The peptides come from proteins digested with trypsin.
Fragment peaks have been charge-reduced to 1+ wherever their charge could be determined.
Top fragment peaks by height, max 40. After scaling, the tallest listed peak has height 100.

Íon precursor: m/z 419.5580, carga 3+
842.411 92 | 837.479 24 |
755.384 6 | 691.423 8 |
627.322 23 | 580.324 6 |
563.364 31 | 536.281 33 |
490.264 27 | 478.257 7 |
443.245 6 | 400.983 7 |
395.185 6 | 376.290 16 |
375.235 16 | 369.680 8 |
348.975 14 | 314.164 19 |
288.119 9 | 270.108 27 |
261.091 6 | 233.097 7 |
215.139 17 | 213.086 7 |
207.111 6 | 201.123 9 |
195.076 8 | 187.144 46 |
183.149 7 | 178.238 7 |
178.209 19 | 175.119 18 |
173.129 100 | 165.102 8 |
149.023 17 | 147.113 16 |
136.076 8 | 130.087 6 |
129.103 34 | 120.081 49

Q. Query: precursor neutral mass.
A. 1255.652 Da, found by subtracting 1.00728 from the m/z and multiplying the difference by 3.

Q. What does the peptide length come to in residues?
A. The peptide has 11 residues.

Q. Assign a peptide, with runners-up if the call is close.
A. {"SLTLSQHDSLR": 0.99}

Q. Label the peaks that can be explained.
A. 173.129 -> a2, 175.119 -> y1, 187.144 -> int(LT-CO), 201.123 -> b2, 215.139 -> int(LT), 314.164 -> y5²⁺, 369.680 -> y6-NH3²⁺, 375.235 -> y3, 490.264 -> y4, 627.322 -> y5, 755.384 -> y6, 842.411 -> y7

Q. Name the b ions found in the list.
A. b2.

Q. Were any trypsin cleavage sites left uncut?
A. None.

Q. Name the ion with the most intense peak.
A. m/z 173.129, ion a2, the first 2 residues (SL), charge 1+, minus CO.

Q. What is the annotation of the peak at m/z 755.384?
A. It is y6 at m/z 755.384: the last 6 residues (QHDSLR), charge 1+.